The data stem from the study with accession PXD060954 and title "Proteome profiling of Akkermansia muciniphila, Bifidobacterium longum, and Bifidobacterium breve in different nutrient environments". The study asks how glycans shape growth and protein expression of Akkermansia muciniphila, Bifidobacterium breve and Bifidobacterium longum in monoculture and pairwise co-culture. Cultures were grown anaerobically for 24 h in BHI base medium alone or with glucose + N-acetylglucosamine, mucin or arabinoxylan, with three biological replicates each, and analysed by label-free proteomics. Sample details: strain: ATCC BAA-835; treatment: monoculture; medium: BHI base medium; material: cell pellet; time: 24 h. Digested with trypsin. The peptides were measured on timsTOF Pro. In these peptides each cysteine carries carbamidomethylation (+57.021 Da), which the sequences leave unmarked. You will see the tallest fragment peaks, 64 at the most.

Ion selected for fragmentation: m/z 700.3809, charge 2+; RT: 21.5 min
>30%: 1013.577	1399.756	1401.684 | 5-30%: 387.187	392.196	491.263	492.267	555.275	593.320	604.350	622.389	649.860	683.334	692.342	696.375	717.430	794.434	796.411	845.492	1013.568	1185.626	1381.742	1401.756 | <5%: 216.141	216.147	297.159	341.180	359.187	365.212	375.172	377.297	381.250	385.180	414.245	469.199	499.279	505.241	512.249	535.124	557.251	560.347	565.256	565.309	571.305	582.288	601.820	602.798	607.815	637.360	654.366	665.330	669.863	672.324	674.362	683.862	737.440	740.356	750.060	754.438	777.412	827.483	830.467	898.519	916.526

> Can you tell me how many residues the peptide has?
Residues: 13.

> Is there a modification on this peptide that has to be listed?
The answer is no.

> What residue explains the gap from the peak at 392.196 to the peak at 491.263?
The interval measures 99.067 and matches valine (V), residue mass 99.068.

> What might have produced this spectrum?
TIGDPAQLLVNMK - 0.99

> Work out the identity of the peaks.
392.196 → y3
491.263 → y4
604.350 → y5
717.430 → y6
845.492 → y7
916.526 → y8
1013.577 → y9
1185.626 → y11
593.320 → y11++
649.860 → y12++
387.187 → b4
555.275 → b6
683.334 → b7
796.411 → b8
375.172 → y3-NH3
665.330 → b7-H2O
1399.756 → precursor
622.389 → int(PAQLLV)

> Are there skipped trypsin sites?
Missed sites: 0.